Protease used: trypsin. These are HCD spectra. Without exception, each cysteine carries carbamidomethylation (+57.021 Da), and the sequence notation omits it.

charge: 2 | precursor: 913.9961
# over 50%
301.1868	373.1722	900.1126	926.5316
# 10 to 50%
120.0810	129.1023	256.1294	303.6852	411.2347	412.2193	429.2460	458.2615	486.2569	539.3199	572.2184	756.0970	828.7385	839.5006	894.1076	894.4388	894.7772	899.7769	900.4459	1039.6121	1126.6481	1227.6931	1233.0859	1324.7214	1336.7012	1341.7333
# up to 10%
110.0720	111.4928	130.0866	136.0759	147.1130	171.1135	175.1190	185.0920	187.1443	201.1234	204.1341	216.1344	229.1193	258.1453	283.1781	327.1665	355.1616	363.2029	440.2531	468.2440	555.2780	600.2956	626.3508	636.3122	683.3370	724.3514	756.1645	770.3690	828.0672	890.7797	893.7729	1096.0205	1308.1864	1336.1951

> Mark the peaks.
129.1023	y1-18
130.0866	y1-17
147.1130	y1
171.1135	int(GL)
185.0920	int(SP)
201.1234	int(SL)
204.1341	y2
229.1193	int(LD)
258.1453	b3
283.1781	y3-18
301.1868	y3
355.1616	b4-18
373.1722	b4
411.2347	y4-18
412.2193	y4-17
429.2460	y4
458.2615	a5
468.2440	b5-18
486.2569	b5
539.3199	int(PSLLQ)
600.2956	b6
683.3370	b7-18
770.3690	b8-18
839.5006	y8
926.5316	y9
1039.6121	y10
1126.6481	y11
1227.6931	y12
1324.7214	y13-17
1341.7333	y13

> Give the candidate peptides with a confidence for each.
SGLDLNTSLSPSLLQPGK (secure)

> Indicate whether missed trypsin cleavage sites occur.
It has none.